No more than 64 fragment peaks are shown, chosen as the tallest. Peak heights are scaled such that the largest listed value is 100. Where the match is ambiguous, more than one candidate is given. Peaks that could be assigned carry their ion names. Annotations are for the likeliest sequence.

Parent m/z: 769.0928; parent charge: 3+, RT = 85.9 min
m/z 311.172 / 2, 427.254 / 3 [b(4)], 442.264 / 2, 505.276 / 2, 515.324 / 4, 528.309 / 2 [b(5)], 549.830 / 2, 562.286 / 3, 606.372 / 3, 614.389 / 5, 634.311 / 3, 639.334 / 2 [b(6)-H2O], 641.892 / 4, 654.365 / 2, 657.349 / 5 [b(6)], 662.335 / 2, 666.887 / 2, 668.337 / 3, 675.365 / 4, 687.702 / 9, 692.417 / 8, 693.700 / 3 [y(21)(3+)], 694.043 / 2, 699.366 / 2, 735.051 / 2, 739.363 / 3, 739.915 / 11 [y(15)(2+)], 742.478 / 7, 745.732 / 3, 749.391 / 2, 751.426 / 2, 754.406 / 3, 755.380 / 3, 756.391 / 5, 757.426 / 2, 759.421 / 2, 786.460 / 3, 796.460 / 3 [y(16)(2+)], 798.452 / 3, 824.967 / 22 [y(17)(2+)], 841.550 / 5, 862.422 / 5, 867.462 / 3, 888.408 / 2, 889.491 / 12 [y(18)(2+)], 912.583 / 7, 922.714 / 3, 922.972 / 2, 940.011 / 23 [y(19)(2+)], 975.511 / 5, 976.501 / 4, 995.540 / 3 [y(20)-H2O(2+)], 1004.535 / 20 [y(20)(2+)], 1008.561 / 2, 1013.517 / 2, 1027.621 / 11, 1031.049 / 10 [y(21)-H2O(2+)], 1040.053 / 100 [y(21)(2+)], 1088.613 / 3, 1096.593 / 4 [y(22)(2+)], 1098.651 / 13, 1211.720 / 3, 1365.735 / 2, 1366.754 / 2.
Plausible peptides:
1. LLAETEGIFAETAGGVTVASLKK (confidence 90%)
Modifications: none
Monoisotopic mass: 2304.2577 Da
Precursor error: -0.5 ppm
Intensity explained: 56%
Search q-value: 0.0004
Observed mass: 2304.257 Da

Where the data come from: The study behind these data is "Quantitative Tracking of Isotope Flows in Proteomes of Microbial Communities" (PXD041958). Sample conditions: organism: acid mine drainage microbial community; material: biofilm; time: time point 0; setting: laboratory bioreactor, 40 °C, aerobic. Proteolysis: trypsin. For these measurements the instrument was LTQ Orbitrap Velos and fragmentation was done by CID.